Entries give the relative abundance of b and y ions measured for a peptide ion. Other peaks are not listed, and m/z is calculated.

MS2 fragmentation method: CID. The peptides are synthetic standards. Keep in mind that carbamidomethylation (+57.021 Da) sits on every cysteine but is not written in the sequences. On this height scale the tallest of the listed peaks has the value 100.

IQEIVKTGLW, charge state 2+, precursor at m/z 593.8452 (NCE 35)
205.097 / 39 y1
242.150 / 40 b2
302.676 / 8 y5^2
318.181 / 6 y2
352.211 / 7 y6^2
356.224 / 1 b6^2
371.193 / 33 b3
375.203 / 9 y3
408.753 / 2 y7^2
435.258 / 6 b8^2
473.274 / 71 y8^2
476.250 / 11 y4
484.277 / 29 b4
491.800 / 23 b9^2
537.303 / 20 y9^2
583.345 / 14 b5
604.345 / 26 y5
703.414 / 44 y6
711.440 / 7 b6
812.488 / 7 b7
816.498 / 34 y7
869.509 / 4 b8
945.540 / 100 y8
982.593 / 82 b9

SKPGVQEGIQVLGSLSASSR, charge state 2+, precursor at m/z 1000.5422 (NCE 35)
420.220 / 1 y4
507.252 / 4 y5
620.336 / 2 y6
707.368 / 4 y7
726.378 / 2 b7
747.420 / 1 b15^2
764.390 / 14 y8
766.407 / 2 y15^2
869.970 / 2 b18^2
877.474 / 14 y9
892.979 / 100 y18^2
896.484 / 3 b9
957.026 / 4 y19^2
976.542 / 8 y10
1024.542 / 2 b10
1104.601 / 11 y11
1123.611 / 3 b11
1217.685 / 3 y12
1236.695 / 4 b12
1274.706 / 11 y13
1293.716 / 1 b13
1403.749 / 6 y14
1531.807 / 6 y15
1784.950 / 2 y18

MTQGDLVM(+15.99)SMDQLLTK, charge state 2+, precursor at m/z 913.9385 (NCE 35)
361.245 / 11 y3
418.175 / 2 b4
468.247 / 2 y8^2
474.329 / 10 y4
533.202 / 6 b5
591.299 / 1 y10^2
602.387 / 12 y5
646.286 / 8 b6
647.841 / 2 y11^2
717.414 / 23 y6
733.865 / 4 y13^2
745.355 / 20 b7
797.894 / 48 y14^2
848.455 / 25 y7
892.390 / 21 b8
935.487 / 49 y8
979.422 / 4 b9
1082.522 / 100 y9
1110.463 / 7 b10
1181.590 / 52 y10
1225.490 / 12 b11
1294.675 / 23 y11
1353.548 / 8 b12
1409.701 / 9 y12
1466.723 / 43 y13
1579.716 / 17 b14
1594.781 / 2 y14
1680.764 / 7 b15

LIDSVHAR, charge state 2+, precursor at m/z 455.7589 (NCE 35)
175.119 / 4 y1
227.175 / 18 b2
246.156 / 6 y2
285.161 / 2 y5^2
333.184 / 3 b6^2
342.202 / 36 b3
368.703 / 2 b7^2
383.215 / 24 y3
399.217 / 18 y7^2
429.234 / 3 b4
482.283 / 8 y4
528.303 / 2 b5
569.315 / 17 y5
665.362 / 4 b6
684.342 / 100 y6
736.399 / 3 b7
797.426 / 3 y7

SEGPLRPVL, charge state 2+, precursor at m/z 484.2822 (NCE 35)
217.082 / 36 b2
274.103 / 10 b3
328.223 / 29 y3
347.734 / 16 y6^2
369.201 / 2 b7^2
371.156 / 2 b4
376.245 / 67 y7^2
418.735 / 52 b8^2
440.766 / 4 y8^2
597.408 / 4 y5
640.341 / 36 b6
694.461 / 21 y6
751.482 / 100 y7
836.462 / 11 b8

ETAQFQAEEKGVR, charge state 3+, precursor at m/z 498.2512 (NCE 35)
230.156 / 1 y4^2
294.677 / 3 y5^2
331.209 / 2 y3
359.198 / 7 y6^2
394.717 / 22 y7^2
458.746 / 32 y8^2
459.304 / 5 y4
532.280 / 100 y9^2
588.346 / 4 y5
596.309 / 11 y10^2
631.828 / 8 y11^2

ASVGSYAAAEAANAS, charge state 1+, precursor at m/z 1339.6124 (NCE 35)
633.284 / 2 y7
704.321 / 3 y8
707.336 / 3 b8
775.358 / 3 y9
778.373 / 3 b9
907.416 / 8 b10
978.453 / 13 b11
1049.490 / 13 b12
1082.475 / 4 y12
1163.533 / 22 b13
1181.543 / 3 y13
1234.570 / 100 b14

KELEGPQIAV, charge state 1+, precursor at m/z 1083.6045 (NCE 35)
371.229 / 2 b3
500.271 / 7 b4
527.319 / 8 y5
557.293 / 4 b5
584.340 / 10 y6
654.346 / 3 b6
713.383 / 5 y7
782.404 / 15 b7
826.467 / 8 y8
895.488 / 100 b8
955.509 / 2 y9
966.525 / 76 b9

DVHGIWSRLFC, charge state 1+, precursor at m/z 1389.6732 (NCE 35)
409.183 / 1 b4
522.267 / 4 b5
682.334 / 1 y5
708.346 / 3 b6
795.378 / 2 b7
868.413 / 2 y6
951.480 / 8 b8
981.497 / 2 y7
1038.519 / 6 y8
1064.564 / 4 b9
1175.578 / 6 y9
1211.632 / 20 b10
1274.646 / 100 y10

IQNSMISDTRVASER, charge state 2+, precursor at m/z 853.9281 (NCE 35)
356.193 / 2 b3
391.194 / 3 y3
409.728 / 20 y7^2
443.225 / 4 b4
462.231 / 5 y4
561.299 / 7 y5
567.299 / 3 y10^2
573.782 / 2 b10^2
574.265 / 7 b5
632.819 / 3 y11^2
676.335 / 4 y12^2
687.349 / 5 b6
717.400 / 1 y6
733.357 / 10 y13^2
774.381 / 3 b7
797.386 / 4 y14^2
818.448 / 100 y7
889.408 / 12 b8
933.475 / 3 y8
1020.507 / 3 y9
1133.591 / 1 y10
1146.557 / 5 b10
1245.626 / 3 b11
1316.663 / 4 b12
1403.695 / 1 b13
1532.737 / 15 b14

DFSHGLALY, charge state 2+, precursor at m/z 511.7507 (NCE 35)
182.081 / 39 y1
263.103 / 3 b2
295.165 / 17 y2
366.202 / 7 y3
421.214 / 32 b8^2
657.299 / 17 b6
728.336 / 27 b7
760.399 / 9 y7
841.420 / 100 b8

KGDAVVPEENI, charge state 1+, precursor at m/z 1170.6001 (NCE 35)
372.188 / 1 b4
471.256 / 13 b5
570.325 / 100 b6
601.283 / 51 y5
667.377 / 1 b7
700.351 / 23 y6
796.420 / 11 b8
870.457 / 3 y8
925.463 / 26 b9
1039.505 / 15 b10
1042.505 / 2 y10

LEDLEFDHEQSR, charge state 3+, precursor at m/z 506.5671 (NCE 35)
243.134 / 43 b2
328.659 / 7 y5^2
358.161 / 13 b3
386.173 / 4 y6^2
390.210 / 2 y3
459.707 / 9 y7^2
471.245 / 4 b4
519.252 / 2 y4
524.228 / 15 y8^2
564.746 / 4 b9^2
580.770 / 52 y9^2
600.288 / 2 b5
638.284 / 100 y10^2
656.311 / 2 y5
702.805 / 63 y11^2
771.338 / 2 y6
918.406 / 2 y7